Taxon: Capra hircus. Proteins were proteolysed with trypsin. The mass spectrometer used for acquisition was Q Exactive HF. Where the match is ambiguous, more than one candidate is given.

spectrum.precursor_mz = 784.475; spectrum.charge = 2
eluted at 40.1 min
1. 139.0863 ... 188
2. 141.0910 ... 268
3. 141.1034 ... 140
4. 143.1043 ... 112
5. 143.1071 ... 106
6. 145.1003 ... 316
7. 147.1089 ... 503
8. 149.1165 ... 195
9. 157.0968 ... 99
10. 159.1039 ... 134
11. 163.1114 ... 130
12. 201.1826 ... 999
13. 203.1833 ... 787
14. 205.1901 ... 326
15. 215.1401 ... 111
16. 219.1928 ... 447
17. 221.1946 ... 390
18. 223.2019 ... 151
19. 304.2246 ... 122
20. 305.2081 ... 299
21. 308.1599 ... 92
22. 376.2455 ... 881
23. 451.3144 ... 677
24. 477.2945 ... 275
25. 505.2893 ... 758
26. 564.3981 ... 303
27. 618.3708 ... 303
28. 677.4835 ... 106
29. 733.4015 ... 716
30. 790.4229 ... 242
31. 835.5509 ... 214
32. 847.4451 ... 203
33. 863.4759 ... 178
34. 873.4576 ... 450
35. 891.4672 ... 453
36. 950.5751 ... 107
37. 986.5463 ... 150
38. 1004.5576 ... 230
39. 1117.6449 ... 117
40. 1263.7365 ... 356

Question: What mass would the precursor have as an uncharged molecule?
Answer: Take the m/z, subtract 1.00728, multiply what remains by 2, and you get 1566.935 Da.

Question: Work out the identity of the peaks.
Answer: 451.3144 y1 +K(itraq8), 564.3981 y2 +L, 677.4835 y3 +I, 835.5509 y5 +GT, 950.5751 y6 +D, 376.2455 b1 +(itraq8)-A, 505.2893 b2 +E, 618.3708 b3 +L, 733.4015 b4 +D, 790.4229 b5 +G, 891.4672 b6 +T, 1004.5576 b7 +I, 1117.6449 b8 +L, 873.4576 b6-H2O, 986.5463 b7-H2O, 477.2945 a2, 863.4759 a6, 305.2081 intact tag

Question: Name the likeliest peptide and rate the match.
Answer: (itraq8)-AELDGTILK(itraq8), confident

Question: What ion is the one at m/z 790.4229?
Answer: m/z 790.4229 corresponds to b5, i.e. the first 5 residues (AELDG), charge 1+.